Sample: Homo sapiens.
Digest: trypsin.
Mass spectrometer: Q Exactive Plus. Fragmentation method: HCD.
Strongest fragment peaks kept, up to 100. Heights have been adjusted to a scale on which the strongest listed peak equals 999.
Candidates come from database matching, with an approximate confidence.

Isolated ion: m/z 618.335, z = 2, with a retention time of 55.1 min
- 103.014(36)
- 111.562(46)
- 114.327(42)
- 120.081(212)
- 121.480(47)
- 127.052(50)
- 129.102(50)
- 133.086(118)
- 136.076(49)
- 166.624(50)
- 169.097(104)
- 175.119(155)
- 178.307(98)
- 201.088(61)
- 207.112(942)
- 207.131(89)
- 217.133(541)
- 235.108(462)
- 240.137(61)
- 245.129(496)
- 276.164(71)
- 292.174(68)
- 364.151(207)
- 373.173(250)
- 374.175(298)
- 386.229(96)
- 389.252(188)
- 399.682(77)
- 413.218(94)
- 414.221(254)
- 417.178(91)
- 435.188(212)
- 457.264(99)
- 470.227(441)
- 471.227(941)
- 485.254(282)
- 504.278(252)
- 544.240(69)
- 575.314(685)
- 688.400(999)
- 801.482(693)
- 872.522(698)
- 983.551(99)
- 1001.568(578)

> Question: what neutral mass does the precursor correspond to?
1234.655 Da; that is (m/z − 1.00728) times 2.

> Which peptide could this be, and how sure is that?
SFEALLADLTR
Estimated confidence: secure

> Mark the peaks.
120.081 -> imm F, 175.119 -> y1, 201.088 -> int. EA, 207.112 -> a2, 235.108 -> b2, 276.164 -> y2, 364.151 -> b3, 389.252 -> y3, 417.178 -> b4-H2O, 435.188 -> b4, 504.278 -> y4, 575.314 -> y5, 688.400 -> y6, 801.482 -> y7, 872.522 -> y8, 983.551 -> y9-H2O, 1001.568 -> y9

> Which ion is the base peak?
Ion: y6. m/z: 688.400. Corresponds to the last 6 residues (LADLTR), charge 1+.